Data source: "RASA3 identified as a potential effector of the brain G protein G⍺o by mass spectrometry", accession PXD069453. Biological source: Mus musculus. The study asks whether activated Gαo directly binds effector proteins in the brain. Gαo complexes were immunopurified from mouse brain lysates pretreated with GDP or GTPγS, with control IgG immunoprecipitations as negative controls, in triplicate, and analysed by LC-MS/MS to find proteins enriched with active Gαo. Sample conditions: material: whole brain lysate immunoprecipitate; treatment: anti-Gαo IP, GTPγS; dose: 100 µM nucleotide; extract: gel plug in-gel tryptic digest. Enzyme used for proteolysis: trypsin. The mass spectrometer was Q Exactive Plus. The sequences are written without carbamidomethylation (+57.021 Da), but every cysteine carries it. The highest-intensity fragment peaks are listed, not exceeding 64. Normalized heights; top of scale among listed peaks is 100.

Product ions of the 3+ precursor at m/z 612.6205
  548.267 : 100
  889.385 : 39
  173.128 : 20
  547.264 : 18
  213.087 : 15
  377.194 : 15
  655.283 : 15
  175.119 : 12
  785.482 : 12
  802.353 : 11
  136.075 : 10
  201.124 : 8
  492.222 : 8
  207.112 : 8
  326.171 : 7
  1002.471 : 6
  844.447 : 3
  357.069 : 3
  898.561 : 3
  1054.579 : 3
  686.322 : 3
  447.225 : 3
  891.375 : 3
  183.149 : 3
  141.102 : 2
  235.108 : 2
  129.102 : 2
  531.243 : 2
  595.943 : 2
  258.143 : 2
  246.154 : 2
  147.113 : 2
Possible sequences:
  TVGMLSNMISFYDMAR [0.99]
Molecular formula: C79H126N20O24S3; Calculated monoisotopic mass: 1834.8416 Da; Precursor mass error: -1.0 ppm; Cleavages seen: 10 of 15; Taxon: Mus musculus; Residues whose order the peaks leave open: T1-V2, M4-M8
Marked peaks: 175.12: y1 +R | 246.15: y2 +A | 377.19: y3 +M | 492.22: y4 +D | 655.28: y5 +Y | 802.35: y6 +F | 889.39: y7 +S | 1002.47: y8 +I | 201.12: b2 +TV | 258.14: b3 +G | 686.32: b7-NH3 | 173.13: a2 | 207.11: int SF-CO | 235.11: int SF | 136.08: imm. Y